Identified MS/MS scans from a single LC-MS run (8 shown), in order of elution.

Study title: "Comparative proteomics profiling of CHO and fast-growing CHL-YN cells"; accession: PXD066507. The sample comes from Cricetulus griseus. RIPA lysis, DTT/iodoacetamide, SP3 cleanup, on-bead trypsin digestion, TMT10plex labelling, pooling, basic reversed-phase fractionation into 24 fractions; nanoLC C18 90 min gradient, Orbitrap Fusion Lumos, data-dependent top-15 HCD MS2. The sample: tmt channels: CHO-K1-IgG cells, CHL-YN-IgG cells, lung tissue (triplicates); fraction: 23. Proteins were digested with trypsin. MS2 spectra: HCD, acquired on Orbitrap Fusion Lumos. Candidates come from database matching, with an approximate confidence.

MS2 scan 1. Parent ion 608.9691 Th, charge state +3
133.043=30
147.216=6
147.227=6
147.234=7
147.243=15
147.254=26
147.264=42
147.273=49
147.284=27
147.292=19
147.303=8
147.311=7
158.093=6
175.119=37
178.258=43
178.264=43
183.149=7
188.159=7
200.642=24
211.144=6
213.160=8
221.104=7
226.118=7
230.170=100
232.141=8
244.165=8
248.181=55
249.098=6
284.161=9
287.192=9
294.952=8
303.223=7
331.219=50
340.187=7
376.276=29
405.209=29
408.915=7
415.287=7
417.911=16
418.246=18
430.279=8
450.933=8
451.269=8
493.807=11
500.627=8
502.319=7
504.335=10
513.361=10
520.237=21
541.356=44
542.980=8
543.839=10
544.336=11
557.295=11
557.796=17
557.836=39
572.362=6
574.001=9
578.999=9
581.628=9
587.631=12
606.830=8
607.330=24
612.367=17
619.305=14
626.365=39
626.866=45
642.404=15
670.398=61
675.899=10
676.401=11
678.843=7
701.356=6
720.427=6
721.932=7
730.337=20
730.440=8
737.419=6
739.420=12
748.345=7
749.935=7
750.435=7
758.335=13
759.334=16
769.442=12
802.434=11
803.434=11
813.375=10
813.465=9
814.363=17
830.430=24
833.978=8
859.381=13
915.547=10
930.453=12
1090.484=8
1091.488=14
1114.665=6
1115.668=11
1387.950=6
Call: (+229.16)-TPLEC(+57.02)VM(+15.99)EVDTER with an M+1 precursor 0.90
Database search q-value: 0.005
Measured neutral mass: 1823.885 Da (M+1 peak)
Matched peaks: intact tag at 230.170; b4+ at 670.398; b1+ at 331.219; b3+ at 541.356; y1+ at 175.119; C(cam) immonium at 133.043; y3+ at 405.209; b5+ at 830.430; y4+ at 520.237; y6-H2O+ at 730.337; a4+ at 642.404; y9-CH4SO+ isotope at 1091.488; y5+ at 619.305; y8-CH4SO+ at 930.453; a5+ isotope at 803.434; a5+ at 802.434; a3+ at 513.361; y9-CH4SO+ at 1090.484; int(PLE) at 340.187; a1+ at 303.223; y6+ at 748.345; y1-NH3+ at 158.093

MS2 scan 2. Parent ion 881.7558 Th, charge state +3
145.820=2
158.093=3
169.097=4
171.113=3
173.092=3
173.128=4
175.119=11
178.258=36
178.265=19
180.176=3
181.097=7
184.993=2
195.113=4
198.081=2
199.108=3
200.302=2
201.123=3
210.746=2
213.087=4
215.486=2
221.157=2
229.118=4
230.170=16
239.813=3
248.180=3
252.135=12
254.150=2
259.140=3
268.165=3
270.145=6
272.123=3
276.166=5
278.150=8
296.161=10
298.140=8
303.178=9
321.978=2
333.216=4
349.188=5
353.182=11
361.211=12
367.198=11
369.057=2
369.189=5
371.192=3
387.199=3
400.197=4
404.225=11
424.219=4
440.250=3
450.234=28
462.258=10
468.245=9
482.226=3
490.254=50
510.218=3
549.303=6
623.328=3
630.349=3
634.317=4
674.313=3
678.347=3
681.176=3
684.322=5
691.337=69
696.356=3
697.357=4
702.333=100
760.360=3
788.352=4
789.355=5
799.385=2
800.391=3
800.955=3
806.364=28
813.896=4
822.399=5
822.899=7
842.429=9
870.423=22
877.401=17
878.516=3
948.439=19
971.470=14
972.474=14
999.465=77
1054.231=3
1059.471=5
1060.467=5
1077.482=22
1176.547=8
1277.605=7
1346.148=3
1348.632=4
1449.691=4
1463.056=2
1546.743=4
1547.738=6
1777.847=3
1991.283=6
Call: (+229.16)-MEPDPAEPPTATVEAAN(+0.98)GTEQTR with an M+1 precursor 0.90
Measured neutral mass: 2642.246 Da (M+1 peak)
Matched peaks: b4+ at 702.333; b7+ at 999.465; y6+ at 691.337; b2+ at 490.254; y7+ at 806.364; b6+ at 870.423; y10+ at 1077.482; y9+ at 948.439; y8+ at 877.401; intact tag at 230.170; a7+ isotope at 972.474; a7+ at 971.470; b1+ at 361.211; int(PTA-H2O) at 252.135; y3+ at 404.225; y1+ at 175.119; int(PPTA) at 367.198; int(PPT) at 296.161; a2+ at 462.258; a6+ at 842.429; int(PPTAT) at 468.245; int(PPT-H2O) at 278.150; int(PAE) at 298.140; y11+ at 1176.547; int(PT-H2O) at 181.097; y16++ isotope at 822.899; y12+ at 1277.605; y15+ isotope at 1547.738; int(PTA) at 270.145; b4-H2O+ at 684.322; y2+ at 276.166; y10-H2O+ isotope at 1060.467; y7-H2O+ isotope at 789.355; y16++ at 822.399; y10-H2O+ at 1059.471; y13+ at 1348.632; int(VE) at 229.118; y5+ at 634.317; int(TV-CO) at 173.128; y15+ at 1546.743; a1+ at 333.216; int(PD) at 213.087; y7-H2O+ at 788.352; int(PA) at 169.097; int(PP) at 195.113; y14+ at 1449.691; y1-NH3+ at 158.093; int(TV) at 201.123; int(PT) at 199.108; int(PDPAE) at 510.218; y2-NH3+ at 259.140; y6-NH3+ at 674.313; int(PT-CO) at 171.113; y3-NH3+ at 387.199; int(TA) at 173.092; b5+ isotope at 800.391; int(EAA) at 272.123; int(PTAT) at 371.192; b5+ at 799.385

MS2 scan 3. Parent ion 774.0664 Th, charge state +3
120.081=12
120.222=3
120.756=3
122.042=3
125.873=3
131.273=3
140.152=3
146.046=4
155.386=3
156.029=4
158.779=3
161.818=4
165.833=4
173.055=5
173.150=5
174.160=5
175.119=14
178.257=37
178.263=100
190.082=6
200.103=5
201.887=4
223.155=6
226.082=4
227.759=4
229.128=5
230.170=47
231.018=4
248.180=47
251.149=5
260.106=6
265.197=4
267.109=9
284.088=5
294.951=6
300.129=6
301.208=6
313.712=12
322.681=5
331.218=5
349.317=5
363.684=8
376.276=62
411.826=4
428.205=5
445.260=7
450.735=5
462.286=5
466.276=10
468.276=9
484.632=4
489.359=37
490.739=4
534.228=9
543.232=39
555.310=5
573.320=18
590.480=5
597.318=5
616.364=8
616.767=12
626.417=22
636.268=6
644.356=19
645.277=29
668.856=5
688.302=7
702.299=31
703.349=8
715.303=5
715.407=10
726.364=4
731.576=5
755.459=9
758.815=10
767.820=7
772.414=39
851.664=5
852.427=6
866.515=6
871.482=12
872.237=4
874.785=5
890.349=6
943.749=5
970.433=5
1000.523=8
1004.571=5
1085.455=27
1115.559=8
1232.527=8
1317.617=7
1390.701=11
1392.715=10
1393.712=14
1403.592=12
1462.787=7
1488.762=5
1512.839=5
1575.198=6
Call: (+229.16)-QSQAQVEDSDTFEHIK(+229.16) 0.99
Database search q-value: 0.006
Measured neutral mass: 2319.177 Da
Matched peaks: y1+ at 376.276; intact tag at 230.170; b5+ at 772.414; y2+ at 489.359; y3+ at 626.417; b4+ at 644.356; b3+ at 573.320; y3++ at 313.712; F immonium at 120.081; b6+ at 871.482; y4+ at 755.459; b7+ at 1000.523; a4+ at 616.364; b8+ at 1115.559; b10+ at 1317.617; b2+ at 445.260; b3-H2O+ at 555.310

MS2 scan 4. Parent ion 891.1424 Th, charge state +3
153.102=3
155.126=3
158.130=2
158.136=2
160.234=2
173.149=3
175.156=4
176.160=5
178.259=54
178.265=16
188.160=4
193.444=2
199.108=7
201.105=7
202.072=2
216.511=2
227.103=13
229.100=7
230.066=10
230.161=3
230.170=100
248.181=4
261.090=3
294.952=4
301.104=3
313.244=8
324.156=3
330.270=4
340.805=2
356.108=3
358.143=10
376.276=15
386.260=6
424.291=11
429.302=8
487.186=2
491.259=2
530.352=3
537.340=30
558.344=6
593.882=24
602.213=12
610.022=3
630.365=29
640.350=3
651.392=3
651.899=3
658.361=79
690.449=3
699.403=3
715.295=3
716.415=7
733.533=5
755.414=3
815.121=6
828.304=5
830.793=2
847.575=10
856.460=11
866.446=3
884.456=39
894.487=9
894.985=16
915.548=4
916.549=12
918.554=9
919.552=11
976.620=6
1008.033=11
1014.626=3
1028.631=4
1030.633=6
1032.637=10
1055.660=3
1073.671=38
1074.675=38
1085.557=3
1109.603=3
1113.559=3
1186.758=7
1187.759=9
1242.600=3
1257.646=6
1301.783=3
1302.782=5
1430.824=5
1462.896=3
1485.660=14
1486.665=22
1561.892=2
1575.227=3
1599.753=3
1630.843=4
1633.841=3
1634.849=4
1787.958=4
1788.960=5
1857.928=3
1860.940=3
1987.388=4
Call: (+229.16)-EAK(+100.02)PEPMEEDLPENK(+229.16)K(+229.16) 0.90
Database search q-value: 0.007
Measured neutral mass: 2670.405 Da
Matched peaks: intact tag at 230.170; b3+ at 658.361; b5+ at 884.456; y5+ isotope at 1074.675; y5+ at 1073.671; y5++ at 537.340; a3+ at 630.365; y6++ at 593.882; b10+ isotope at 1486.665; y11++ isotope at 894.985; y1+ at 376.276; b10+ at 1485.660; int(PMEED) at 602.213; a5+ at 856.460; y3++ at 424.291; y3+ at 847.575; int(EPM) at 358.143; y6+ isotope at 1187.759; y11++ at 894.487; y6+ at 1186.758; y4+ at 976.620; y8+ at 1430.824; y11+ isotope at 1788.960; y2+ at 733.533; y7+ isotope at 1302.782; y11+ at 1787.958; int(PMEEDL) at 715.295; b3-H2O+ at 640.350; y7+ at 1301.783; y5-H2O+ at 1055.660; b4+ at 755.414; y7++ isotope at 651.899; int(PEP) at 324.156; y7++ at 651.392; b5-H2O+ at 866.446; b6++ at 491.259; int(EPME) at 487.186

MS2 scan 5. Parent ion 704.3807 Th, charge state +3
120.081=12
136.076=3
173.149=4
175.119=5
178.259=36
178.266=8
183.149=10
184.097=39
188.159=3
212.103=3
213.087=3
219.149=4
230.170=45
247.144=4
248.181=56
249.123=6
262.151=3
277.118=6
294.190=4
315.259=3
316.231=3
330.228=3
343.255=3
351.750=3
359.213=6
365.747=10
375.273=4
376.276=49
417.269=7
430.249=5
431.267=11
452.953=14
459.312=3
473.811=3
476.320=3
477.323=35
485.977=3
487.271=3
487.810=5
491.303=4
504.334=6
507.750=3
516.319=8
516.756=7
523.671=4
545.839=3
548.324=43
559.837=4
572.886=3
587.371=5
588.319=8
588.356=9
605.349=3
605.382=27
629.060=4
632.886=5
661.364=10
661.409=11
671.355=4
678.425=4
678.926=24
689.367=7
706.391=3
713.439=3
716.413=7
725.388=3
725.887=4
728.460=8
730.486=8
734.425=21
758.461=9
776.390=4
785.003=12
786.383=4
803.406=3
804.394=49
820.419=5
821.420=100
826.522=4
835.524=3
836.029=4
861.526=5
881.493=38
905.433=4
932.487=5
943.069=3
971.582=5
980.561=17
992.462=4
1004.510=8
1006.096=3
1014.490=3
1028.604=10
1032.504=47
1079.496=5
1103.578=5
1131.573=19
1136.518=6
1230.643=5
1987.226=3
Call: (+229.16)-EAGTTDK(+100.02)VVFEQTK(+229.16) 0.90
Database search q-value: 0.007
Measured neutral mass: 2110.120 Da
Matched peaks: b6+ at 804.394; y1+ at 376.276; b7+ at 1032.504; intact tag at 230.170; y5+ at 881.493; y2+ at 477.323; y3+ at 605.382; y4+ at 734.425; b8+ at 1131.573; y6+ at 980.561; F immonium at 120.081; y3-NH3+ at 588.356; a7+ at 1004.510; b4+ at 588.319; y4-H2O+ at 716.413; b5+ at 689.367; b7++ at 516.756; b1+ at 359.213; b2+ at 430.249; a8+ at 1103.578; b9+ at 1230.643; y3-H2O+ at 587.371; b6-H2O+ at 786.383; y3-H2O++ at 294.190; b5-H2O+ at 671.355; y2-H2O+ at 459.312; b3+ at 487.271; b7-H2O+ at 1014.490; b7-H2O++ at 507.750

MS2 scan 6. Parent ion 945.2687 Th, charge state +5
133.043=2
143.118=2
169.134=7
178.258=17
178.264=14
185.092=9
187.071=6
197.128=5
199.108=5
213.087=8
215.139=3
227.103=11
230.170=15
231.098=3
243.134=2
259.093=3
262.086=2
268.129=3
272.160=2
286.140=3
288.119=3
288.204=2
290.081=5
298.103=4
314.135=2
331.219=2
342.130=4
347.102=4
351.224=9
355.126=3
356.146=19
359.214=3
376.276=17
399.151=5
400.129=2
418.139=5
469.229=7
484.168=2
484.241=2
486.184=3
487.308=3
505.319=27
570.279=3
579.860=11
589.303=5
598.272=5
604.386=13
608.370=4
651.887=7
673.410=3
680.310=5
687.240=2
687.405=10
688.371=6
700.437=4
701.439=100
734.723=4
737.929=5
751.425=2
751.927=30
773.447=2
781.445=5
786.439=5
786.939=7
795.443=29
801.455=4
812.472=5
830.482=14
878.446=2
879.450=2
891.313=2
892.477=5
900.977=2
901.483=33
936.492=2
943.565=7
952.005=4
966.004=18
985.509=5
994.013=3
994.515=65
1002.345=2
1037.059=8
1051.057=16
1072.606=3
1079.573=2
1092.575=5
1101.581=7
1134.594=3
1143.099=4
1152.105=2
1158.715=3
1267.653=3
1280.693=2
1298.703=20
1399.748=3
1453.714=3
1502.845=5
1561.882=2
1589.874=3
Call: (+229.16)-ETEVLK(+229.16)GSAESPDEGITTTEGEGEC(+57.02)EQTPEELEPVEK(+229.16) with an M+1 precursor 0.99
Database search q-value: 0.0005
Measured neutral mass: 4721.307 Da (M+1 peak)
Matched peaks: y4+ at 701.439; b15++ at 994.515; b13++ at 901.483; b10++ at 751.927; b11++ at 795.443; y2+ at 505.319; y9+ at 1298.703; int(PEE) at 356.146; b14++ at 966.004; y1+ at 376.276; b16++ at 1051.057; intact tag at 230.170; y5+ at 830.482; y3+ at 604.386; int(PE) at 227.103; b6++ at 579.860; b9++ at 687.405; int(SP) at 185.092; y4++ at 351.224; int(PD) at 213.087; int(PEEL) at 469.229; b8++ at 651.887; y6+ at 943.565; b17++ at 1101.581; b11-H2O++ isotope at 786.939; int(PV-CO) at 169.134; int(EG) at 187.071; b4+ at 688.371; int(PV) at 197.128; int(PEELE) at 598.272; int(EC(+57.02)) at 290.081; y5-H2O+ at 812.472; b11-H2O++ at 786.439; b3+ at 589.303; int(C(+57.02)EQ) at 418.139; int(TP) at 199.108; b17-H2O++ at 1092.575; int(PDEG) at 399.151; b15-H2O++ at 985.509; b13-H2O++ at 892.477; b10+ at 1502.845; int(PDE) at 342.130; b5+ at 801.455; b7++ at 608.370; b18-H2O++ at 1143.099; int(GEC(+57.02)) at 347.102; b11+ at 1589.874; b1+ at 359.214; y2-H2O+ at 487.308; int(EE) at 259.093; b6+ at 1158.715; int(IT) at 215.139; y10+ at 1399.748; int(SAE) at 288.119; int(TE) at 231.098; y7+ at 1072.606; int(EC(+57.02)-CO) at 262.086; int(GIT) at 272.160; a1+ at 331.219; int(EL) at 243.134; a11+ at 1561.882; int(ESP) at 314.135; int(C(+57.02)EQ-H2O) at 400.129; C(cam) immonium at 133.043; b18++ at 1152.105; y9-H2O+ at 1280.693

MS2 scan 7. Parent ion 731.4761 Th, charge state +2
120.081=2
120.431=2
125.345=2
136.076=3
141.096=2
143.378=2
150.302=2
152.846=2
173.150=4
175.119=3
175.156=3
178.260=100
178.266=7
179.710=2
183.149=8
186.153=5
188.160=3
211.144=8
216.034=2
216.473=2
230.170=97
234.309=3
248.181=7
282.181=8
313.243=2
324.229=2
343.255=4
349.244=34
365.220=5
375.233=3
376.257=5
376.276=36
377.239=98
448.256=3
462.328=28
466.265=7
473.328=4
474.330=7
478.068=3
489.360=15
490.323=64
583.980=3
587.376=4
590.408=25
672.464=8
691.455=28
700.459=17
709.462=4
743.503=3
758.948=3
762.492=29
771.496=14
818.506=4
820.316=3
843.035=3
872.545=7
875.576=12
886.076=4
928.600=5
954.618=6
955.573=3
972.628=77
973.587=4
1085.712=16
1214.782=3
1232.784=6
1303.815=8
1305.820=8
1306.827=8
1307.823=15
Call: (+229.16)-FLPLATTLK(+229.16) 0.99
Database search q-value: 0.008
Measured neutral mass: 1460.938 Da
Matched peaks: b1+ at 377.239; intact tag at 230.170; y7+ at 972.628; b2+ at 490.323; y1+ at 376.276; a1+ at 349.244; y5+ at 762.492; a2+ at 462.328; y4+ at 691.455; y3+ at 590.408; b4+ at 700.459; y8+ at 1085.712; y2+ at 489.360; b5+ at 771.496; y6+ at 875.576; int(LP-CO) at 183.149; int(PLA) at 282.181; int(LP) at 211.144; a4+ at 672.464; b6+ at 872.545; y7-H2O+ at 954.618; b3+ at 587.376; b7+ at 973.587; a5+ at 743.503; b7-H2O+ at 955.573; F immonium at 120.081; int(LPL) at 324.229

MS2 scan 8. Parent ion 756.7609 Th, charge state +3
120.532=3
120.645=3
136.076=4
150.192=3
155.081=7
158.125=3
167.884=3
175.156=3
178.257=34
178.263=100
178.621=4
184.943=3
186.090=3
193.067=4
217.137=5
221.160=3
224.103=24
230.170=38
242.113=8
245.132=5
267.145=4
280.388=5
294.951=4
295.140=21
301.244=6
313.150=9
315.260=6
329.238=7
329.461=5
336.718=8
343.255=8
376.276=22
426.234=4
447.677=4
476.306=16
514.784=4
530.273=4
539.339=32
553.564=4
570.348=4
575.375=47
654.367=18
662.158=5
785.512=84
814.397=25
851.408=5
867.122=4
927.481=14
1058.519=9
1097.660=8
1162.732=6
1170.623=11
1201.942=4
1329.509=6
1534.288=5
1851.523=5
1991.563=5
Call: (+229.16)-VFVPLPGSAIMLC(+57.02)DYK(+229.16) 0.90
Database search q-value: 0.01
Measured neutral mass: 2267.261 Da
Matched peaks: b5+ at 785.512; b3+ at 575.375; intact tag at 230.170; y2+ at 539.339; y4+ at 814.397; int(PGS-H2O) at 224.103; y1+ at 376.276; y3+ at 654.367; b2+ at 476.306; y5+ at 927.481; int(PGSA) at 313.150; y6+ at 1058.519; int(PGS) at 242.113; b9+ at 1097.660; b1+ at 329.238; int(PG) at 155.081; a1+ at 301.244; int(IM) at 245.132; int(IM-CO) at 217.137; int(PGSAI) at 426.234; Y immonium at 136.076